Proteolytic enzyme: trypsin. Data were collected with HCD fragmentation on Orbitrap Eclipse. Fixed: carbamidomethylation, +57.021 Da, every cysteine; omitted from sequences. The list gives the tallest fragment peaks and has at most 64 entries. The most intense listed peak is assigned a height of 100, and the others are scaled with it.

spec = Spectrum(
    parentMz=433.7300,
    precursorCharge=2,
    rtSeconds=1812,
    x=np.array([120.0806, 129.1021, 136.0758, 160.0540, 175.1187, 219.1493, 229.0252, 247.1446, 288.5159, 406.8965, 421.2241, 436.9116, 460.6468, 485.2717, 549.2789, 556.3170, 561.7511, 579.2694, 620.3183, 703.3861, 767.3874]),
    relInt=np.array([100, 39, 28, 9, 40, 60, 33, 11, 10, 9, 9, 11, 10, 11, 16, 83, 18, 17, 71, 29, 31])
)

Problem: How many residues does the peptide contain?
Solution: The peptide is 7 residues long.

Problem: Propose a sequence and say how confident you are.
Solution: VFQGM[Oxidation]LR
Confidence: 98%

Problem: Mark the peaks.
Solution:
* 175.1187 = y1
* 620.3183 = y5
* 767.3874 = y6
* 247.1446 = b2
* 556.3170 = y5-CH4SO
* 703.3861 = y6-CH4SO
* 219.1493 = a2
* 120.0806 = imm. F

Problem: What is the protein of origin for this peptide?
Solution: Dynein axonemal heavy chain 2 (DNAH2, Q9P225), residues 2622 to 2628.